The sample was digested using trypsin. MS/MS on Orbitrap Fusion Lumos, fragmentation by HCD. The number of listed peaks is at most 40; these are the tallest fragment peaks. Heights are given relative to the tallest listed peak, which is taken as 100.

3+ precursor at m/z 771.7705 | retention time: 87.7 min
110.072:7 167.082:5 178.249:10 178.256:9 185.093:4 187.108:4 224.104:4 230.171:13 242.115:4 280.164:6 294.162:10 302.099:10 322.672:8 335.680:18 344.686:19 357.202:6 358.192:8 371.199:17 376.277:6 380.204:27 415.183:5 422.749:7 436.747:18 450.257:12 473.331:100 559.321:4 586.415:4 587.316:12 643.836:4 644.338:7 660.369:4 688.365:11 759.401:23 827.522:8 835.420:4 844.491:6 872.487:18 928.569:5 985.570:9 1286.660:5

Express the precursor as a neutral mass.
Take the m/z, subtract 1.00728, multiply what remains by 3, and you get 2312.290 Da.

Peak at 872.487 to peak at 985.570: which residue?
The spacing of 113.083 matches leucine or isoleucine (L/I), whose residue mass is 113.084.

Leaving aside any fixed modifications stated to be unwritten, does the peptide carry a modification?
Yes, list a TMT 6/10/11-plex tag on the N-terminus and a TMT 6/10/11-plex tag on K18.

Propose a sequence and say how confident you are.
(tmt)-GYHTAILDADVTGPSIPK(tmt) [near certain, 99%]

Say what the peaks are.
110.072 H immonium, 167.082 PS-H2O internal, 185.093 PS internal, 224.104 GPS-H2O internal, 230.171 whole tag, 242.115 GPS internal, 294.162 b3²⁺, 302.099 DAD internal, 335.680 b4-H2O²⁺, 344.686 b4²⁺, 371.199 b5-H2O²⁺, 376.277 y1, 380.204 b5²⁺, 415.183 LDAD internal, 436.747 b6²⁺, 450.257 b2, 473.331 y2, 559.321 a3, 586.415 y3, 587.316 b3, 643.836 b10²⁺, 660.369 a4, 688.365 b4, 759.401 b5, 827.522 y6, 844.491 a6, 872.487 b6, 928.569 y7, 985.570 b7, 1286.660 b10

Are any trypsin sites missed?
None.